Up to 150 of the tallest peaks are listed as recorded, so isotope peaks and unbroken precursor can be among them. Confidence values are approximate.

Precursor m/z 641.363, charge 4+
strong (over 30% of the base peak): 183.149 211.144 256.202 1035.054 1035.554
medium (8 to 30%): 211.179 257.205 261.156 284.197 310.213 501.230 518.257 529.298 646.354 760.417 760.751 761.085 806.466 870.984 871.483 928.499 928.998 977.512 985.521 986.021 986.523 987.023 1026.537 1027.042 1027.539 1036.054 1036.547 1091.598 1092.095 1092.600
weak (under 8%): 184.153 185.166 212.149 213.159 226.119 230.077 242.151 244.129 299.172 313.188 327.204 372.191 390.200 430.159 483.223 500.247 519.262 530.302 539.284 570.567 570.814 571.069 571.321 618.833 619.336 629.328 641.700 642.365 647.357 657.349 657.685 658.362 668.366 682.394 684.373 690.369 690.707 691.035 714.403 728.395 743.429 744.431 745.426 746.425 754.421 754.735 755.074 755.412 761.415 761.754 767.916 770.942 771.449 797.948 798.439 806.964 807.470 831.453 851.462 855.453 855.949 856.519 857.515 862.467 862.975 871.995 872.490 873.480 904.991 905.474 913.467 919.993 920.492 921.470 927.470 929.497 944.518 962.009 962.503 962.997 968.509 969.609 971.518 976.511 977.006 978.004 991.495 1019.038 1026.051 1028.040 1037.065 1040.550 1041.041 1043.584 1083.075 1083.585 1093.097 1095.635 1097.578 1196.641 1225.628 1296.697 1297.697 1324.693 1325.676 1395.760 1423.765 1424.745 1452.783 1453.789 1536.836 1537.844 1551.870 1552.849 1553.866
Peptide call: (cam)-LLPLVNDEALIRDVAQVKQENK
Estimated confidence: 70%
Neutral mass: 2561.423 Da
Matched peaks: 183.15 = internal-LP-CO | 184.15 = internal-LP-CO 13C | 185.17 = internal-LV-CO | 211.14 = internal-LP | 212.15 = internal-LP 13C | 213.16 = internal-LV | 230.08 = internal-ND | 244.13 = y2-NH3 | 256.20 = a2 | 257.21 = a2 13C | 261.16 = y2 | 284.20 = b2 | 299.17 = internal-VAQ | 310.21 = internal-PLV | 327.20 = internal-LVN | 372.19 = y3-H2O | 390.20 = y3 | 430.16 = internal-NDEA | 500.25 = y4-H2O | 501.23 = y4-NH3 | 518.26 = y4 | 519.26 = y4 13C | 539.28 = internal-PLVND | 570.57 = y20++++ | 570.81 = y20++++ 13C | 571.07 = y20++++ 13C2 | 571.32 = y20++++ 13C3 | 619.34 = y16+++ | 629.33 = y5-NH3 | 646.35 = y5 | 647.36 = y5 13C | 657.35 = y17+++ | 657.69 = y17+++ 13C | 682.39 = b18+++ | 690.37 = y18+++ | 690.71 = y18+++ 13C | 714.40 = y12++ | 728.40 = y6-NH3 | 745.43 = y6 | 746.43 = y6 13C | 770.94 = y13++ | 771.45 = y13++ 13C | 797.95 = y14-NH3++ | 806.47 = y14++ | 806.96 = y14++ 13C | 807.47 = y14++ 13C2 | 862.47 = y15-NH3++ | 862.98 = y15-NH3++ 13C | 870.98 = y15++ | 871.48 = y15++ 13C | 873.48 = y7 | 919.99 = y16-NH3++ | 920.49 = y16-NH3++ 13C | 928.50 = y16++ | 929.00 = y16++ 13C | 929.50 = y16++ 13C2 | 944.52 = y8 | 976.51 = y17-H2O++ | 977.01 = y17-NH3++ | 977.51 = y17-NH3++ 13C | 985.52 = y17++ | 986.02 = y17++ 13C | 986.52 = y17++ 13C2 | 987.02 = y17++ 13C3 | 1026.05 = y18-H2O++ | 1026.54 = y18-NH3++ | 1027.04 = y18-NH3++ 13C | 1027.54 = y18-NH3++ 13C2 | 1028.04 = y18-NH3++ 13C3 | 1035.05 = y18++ | 1035.55 = y18++ 13C | 1036.05 = y18++ 13C2 | 1036.55 = y18++ 13C3 | 1043.58 = y9 | 1083.08 = y19-NH3++ | 1083.59 = y19-NH3++ 13C | 1091.60 = y19++ | 1092.10 = y19++ 13C | 1092.60 = y19++ 13C2 | 1093.10 = y19++ 13C3 | 1296.70 = y11-H2O | 1297.70 = y11-H2O 13C

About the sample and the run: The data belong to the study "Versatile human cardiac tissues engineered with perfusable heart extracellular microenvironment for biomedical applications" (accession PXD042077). The origin of the sample is Sus scrofa domesticus. Sample details: material: decellularized heart extracellular matrix hydrogel. The proteins had been digested by trypsin. Recorded with HCD fragmentation (instrument: Q Exactive HF).